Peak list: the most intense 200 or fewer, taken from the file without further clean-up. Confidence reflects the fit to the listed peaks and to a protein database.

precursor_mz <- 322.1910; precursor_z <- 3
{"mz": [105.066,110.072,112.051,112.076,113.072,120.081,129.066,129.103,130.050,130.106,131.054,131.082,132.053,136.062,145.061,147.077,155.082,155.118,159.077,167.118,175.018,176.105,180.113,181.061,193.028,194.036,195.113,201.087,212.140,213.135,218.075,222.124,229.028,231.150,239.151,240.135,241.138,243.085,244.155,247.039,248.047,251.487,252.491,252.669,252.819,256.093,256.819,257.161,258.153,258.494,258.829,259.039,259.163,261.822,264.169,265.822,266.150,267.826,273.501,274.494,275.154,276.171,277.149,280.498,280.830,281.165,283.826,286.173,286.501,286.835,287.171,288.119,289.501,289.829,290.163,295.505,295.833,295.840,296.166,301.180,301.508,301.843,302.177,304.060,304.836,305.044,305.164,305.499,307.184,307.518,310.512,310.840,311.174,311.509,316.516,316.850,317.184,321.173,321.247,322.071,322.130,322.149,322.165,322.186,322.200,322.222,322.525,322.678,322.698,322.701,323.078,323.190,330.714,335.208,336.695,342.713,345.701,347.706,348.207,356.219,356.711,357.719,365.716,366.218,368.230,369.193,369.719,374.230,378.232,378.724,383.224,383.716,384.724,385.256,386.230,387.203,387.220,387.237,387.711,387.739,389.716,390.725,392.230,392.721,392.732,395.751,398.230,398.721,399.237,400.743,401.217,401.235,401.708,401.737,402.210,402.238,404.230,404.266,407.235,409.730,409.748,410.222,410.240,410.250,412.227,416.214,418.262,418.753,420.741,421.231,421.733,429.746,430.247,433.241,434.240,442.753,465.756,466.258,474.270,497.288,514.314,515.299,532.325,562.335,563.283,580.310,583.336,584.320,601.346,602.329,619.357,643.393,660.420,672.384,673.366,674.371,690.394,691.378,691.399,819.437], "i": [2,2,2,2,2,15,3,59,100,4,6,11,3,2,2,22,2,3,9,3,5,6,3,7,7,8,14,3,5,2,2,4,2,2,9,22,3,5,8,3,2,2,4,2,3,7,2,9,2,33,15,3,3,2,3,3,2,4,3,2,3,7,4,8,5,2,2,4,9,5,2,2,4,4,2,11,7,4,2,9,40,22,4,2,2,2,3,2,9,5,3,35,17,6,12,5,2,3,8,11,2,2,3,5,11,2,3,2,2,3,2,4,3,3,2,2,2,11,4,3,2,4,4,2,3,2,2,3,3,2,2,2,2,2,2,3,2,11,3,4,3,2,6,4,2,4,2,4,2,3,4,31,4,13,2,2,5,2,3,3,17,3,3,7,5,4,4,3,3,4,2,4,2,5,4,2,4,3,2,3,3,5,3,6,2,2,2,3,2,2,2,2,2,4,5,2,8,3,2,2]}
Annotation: 147.077 y1, 433.241 y4, 580.310 y5, 257.161 b2, 385.256 b3, 532.325 b4, 660.420 b5, 330.714 b5^2, 374.230 b6^2, 409.748 b7^2, 129.066 y1-H2O, 130.050 y1-NH3, 201.087 y2-NH3, 288.119 y3-NH3, 416.214 y4-NH3, 563.283 y5-NH3, 690.394 y6-H2O, 691.378 y6-NH3, 345.701 y6-H2O^2, 819.437 y7-NH3, 409.730 y7-H2O^2, 410.222 y7-NH3^2, 239.151 b2-H2O, 240.135 b2-NH3, 368.230 b3-NH3, 514.314 b4-H2O, 515.299 b4-NH3, 258.153 b4-NH3^2, 643.393 b5-NH3, 365.716 b6-NH3^2, 400.743 b7-H2O^2, 401.235 b7-NH3^2, 316.516 precursor-NH3^3, 287.171 int(KSA), 404.230 int(QKF), 404.266 int(KFK), 434.240 int(FKSA), 120.081 F immonium, 131.054 y1-NH3 isotope, 241.138 b2-NH3 isotope, 316.850 precursor-NH3^3 isotope, 317.184 precursor-NH3^3 2nd isotope, 366.218 b6-NH3^2 isotope, 401.737 b7-NH3^2 isotope, 402.238 b7-NH3^2 2nd isotope, 410.250 b7^2 isotope, 691.399 y6-H2O isotope
Rank 1: KQKFKSAQ (0.99)
PTMs: none
Backbone bonds with an ion: 6 of 7
Source protein: Betaine--homocysteine S-methyltransferase 1 (Bhmt, O35490)
Neutral mass: 963.551 Da

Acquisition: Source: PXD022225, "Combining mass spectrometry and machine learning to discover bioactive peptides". The sample under study is from Mus musculus. The sample: material: liver; strain: C57BL/KS; genotype: Lepr db/+; health: lean control; time: age 15 weeks. The samples were not digested with a protease. Fragmentation method: HCD.